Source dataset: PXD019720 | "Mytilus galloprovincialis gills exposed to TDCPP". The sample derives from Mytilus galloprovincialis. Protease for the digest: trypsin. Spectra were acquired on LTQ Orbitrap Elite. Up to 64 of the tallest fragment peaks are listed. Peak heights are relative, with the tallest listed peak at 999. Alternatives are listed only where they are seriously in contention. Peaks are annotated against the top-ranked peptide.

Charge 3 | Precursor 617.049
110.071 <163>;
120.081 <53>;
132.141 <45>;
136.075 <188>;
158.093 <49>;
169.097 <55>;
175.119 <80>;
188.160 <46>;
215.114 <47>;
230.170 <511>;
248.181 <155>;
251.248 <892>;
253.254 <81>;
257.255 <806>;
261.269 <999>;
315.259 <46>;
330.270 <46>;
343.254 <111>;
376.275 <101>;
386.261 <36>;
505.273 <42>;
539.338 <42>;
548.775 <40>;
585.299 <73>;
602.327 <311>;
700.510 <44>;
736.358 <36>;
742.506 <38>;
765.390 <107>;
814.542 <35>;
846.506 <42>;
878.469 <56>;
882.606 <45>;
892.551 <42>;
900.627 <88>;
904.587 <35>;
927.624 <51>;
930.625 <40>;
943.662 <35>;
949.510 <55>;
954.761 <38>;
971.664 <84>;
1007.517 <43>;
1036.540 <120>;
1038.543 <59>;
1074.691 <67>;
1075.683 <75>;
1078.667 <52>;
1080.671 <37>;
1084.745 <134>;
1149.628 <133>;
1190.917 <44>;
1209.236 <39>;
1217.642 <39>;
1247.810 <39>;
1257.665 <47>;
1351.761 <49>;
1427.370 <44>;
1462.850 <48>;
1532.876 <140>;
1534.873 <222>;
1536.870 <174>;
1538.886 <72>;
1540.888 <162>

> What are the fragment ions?
y1+ at 175.119 | y5+ at 505.273 | y6+ at 602.327 | y7+ at 765.390 | y8+ at 878.469 | y9+ at 949.510 | y10+ at 1036.540 | y11+ at 1149.628 | b1+ at 343.254 | b2+ at 700.510 | b4+ at 900.627 | b5+ at 971.664 | b6+ at 1084.745 | b7+ at 1247.810 | y1-NH3+ at 158.093 | y2-NH3+ at 215.114 | y6-NH3+ at 585.299 | a1+ at 315.259 | immonium Y at 136.075 | intact tag at 230.170

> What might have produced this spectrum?
[TMT6plex]-LK[TMT6plex]LSALYPATTGR
Estimated probability: 0.99
Lower-ranked matches: nothing close